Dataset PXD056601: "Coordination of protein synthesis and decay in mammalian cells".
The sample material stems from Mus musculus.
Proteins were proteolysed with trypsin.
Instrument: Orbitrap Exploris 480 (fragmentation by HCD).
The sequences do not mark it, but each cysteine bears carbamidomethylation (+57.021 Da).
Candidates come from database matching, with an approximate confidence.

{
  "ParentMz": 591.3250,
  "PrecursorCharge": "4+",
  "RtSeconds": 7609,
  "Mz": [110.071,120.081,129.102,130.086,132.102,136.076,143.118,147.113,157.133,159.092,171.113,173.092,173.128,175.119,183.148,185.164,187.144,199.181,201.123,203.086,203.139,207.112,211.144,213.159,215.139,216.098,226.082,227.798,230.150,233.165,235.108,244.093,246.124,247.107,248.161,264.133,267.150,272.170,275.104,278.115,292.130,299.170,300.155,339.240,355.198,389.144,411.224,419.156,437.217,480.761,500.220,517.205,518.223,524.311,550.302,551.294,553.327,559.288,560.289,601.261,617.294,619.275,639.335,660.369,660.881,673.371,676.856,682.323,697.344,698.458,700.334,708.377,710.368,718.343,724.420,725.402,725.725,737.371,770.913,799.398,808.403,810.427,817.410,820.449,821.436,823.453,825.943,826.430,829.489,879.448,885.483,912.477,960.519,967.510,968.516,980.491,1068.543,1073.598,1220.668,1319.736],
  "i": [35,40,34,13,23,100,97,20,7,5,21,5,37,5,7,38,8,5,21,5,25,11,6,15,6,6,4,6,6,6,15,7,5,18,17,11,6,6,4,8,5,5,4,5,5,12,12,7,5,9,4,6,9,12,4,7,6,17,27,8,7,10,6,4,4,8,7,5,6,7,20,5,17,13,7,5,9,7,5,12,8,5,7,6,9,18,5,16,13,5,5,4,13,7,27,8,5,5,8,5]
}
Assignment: AVQYNEPLKVFLHLADIYTK (confidence 99%)
PTMs: none | Molecular formula: C112H172N26O30 | Calculated mass: 2361.2733 Da | Precursor error: -1.0 ppm | Matched intensity: 49% | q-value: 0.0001 | Species: Mus musculus | Observed mass: 2361.271 Da | Order not shown by the fragments: A1-V2, Y4-E6, P7-L8
Labelled peaks:
immonium Y 136.076
a2 143.118
immonium F 120.081
immonium H 110.071
y1-18 129.102
b2 171.113
y1 147.113
y7 823.453
y2 248.161
y6 710.368
y1-17 130.086
y8 960.519
y14(2+) 829.489
y4 524.311
y3 411.224
QY-28 internal 264.133
y8(2+) 480.761
y10 1220.668
YN internal 278.115
y12(2+) 724.420
PL-28 internal 183.148
NE internal 244.093
PLKVFL internal 698.458
PL internal 211.144
y5 639.335
y2-18 230.150
y14(3+) 553.327
NE-28 internal 216.098
HLAD internal 437.217
PLK internal 339.240
QY internal 292.130
y9 1073.598
y11 1319.736
b3 299.170
LAD internal 300.155
NE-18 internal 226.082
y11(2+) 660.369